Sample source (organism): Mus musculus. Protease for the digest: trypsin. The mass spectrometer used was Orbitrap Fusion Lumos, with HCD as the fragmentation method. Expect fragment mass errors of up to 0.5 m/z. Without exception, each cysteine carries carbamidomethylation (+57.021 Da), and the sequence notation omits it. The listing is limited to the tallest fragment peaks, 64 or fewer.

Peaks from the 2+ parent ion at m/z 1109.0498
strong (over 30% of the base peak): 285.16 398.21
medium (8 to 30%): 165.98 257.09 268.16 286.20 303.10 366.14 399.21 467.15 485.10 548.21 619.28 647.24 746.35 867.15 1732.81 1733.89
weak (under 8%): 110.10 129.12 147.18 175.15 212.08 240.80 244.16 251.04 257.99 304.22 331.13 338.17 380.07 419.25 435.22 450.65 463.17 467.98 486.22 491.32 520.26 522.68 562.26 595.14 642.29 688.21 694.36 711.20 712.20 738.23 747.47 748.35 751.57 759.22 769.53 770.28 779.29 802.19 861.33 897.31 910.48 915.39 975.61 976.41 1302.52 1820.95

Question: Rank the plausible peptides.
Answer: FHISPEGFLTINDVGTADAGR (almost certain, 99%)

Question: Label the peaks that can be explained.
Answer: 110.10 is imm(H) | 175.15 is y1 | 257.09 is a2 | 268.16 is b2-17 | 285.16 is b2 or y3-18 | 303.10 is y3 | 380.07 is b3-18 | 398.21 is b3 | 399.21 is b3 iso1 | 467.15 is b4-18 | 485.10 is b4 | 486.22 is b4 iso1 | 647.24 is y7 | 711.20 is b6 | 746.35 is y8 | 747.47 is y8 iso1 | 861.33 is y9 | 867.15 is y17^2 | 897.31 is b8-18 | 910.48 is y18^2 | 915.39 is b8 | 1302.52 is y13 | 1732.81 is y17 | 1733.89 is y17 iso1

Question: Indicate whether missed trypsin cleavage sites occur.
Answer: Zero.

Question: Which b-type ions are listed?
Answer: b3, b4, b6 and b8.